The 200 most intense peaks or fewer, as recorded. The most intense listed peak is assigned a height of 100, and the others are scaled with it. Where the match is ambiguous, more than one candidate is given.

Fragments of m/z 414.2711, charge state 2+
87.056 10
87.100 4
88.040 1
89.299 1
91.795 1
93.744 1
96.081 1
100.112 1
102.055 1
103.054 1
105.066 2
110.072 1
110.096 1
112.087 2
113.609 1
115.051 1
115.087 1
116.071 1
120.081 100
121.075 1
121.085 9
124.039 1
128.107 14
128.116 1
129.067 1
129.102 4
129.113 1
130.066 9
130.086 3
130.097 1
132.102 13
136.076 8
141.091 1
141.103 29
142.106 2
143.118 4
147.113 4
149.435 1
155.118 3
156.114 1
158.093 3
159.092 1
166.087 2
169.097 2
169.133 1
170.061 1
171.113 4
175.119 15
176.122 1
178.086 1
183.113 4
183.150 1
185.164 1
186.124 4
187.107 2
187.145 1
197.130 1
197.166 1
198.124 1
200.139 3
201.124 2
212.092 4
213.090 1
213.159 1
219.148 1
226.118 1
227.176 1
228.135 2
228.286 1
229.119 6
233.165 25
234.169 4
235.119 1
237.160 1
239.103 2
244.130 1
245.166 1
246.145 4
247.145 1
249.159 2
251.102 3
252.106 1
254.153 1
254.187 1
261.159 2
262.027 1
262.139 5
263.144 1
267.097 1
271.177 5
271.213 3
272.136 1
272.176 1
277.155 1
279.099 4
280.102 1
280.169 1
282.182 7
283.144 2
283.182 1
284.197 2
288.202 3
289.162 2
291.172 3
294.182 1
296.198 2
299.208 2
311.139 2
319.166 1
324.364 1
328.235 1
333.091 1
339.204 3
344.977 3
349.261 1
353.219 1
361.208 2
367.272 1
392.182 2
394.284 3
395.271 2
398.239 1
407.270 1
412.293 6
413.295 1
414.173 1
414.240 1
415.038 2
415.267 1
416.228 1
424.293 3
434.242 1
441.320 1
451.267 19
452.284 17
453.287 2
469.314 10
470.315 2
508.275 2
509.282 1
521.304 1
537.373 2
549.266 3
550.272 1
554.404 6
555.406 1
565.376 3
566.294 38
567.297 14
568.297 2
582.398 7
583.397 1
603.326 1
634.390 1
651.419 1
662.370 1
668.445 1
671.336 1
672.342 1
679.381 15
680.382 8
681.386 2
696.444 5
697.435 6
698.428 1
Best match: K(cam)LLGLNI 0.65 / (cam)-KLLGLNI 0.25
Precursor neutral mass: 826.528 Da
Assignments, assuming the first: 87.056 imm N, 132.102 y1, 228.135 y2-H2O, 229.119 y2-NH3, 246.145 y2, 271.213 a2, 282.182 b2-NH3, 283.182 b2-NH3 isotope, 299.208 b2, 394.284 b3-H2O, 398.239 y4-H2O, 412.293 b3, 413.295 b3 isotope, 441.320 a4, 452.284 b4-NH3, 453.287 b4-NH3 isotope, 469.314 b4, 470.315 b4 isotope, 554.404 a5, 555.406 a5 isotope, 565.376 b5-NH3, 582.398 b5, 583.397 b5 isotope, 668.445 a6, 696.444 b6

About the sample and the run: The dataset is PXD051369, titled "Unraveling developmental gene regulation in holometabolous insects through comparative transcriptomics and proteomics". The sample was prepared from Bombyx mori. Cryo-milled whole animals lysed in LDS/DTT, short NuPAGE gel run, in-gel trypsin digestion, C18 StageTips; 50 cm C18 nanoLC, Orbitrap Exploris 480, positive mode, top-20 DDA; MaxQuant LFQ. Experimental condition: material: whole animal; time: egg, freshly laid (white); stage: egg. The protein sample was treated with trypsin for digestion. The measurements used Orbitrap Exploris 480 as the mass spectrometer and HCD for fragmentation.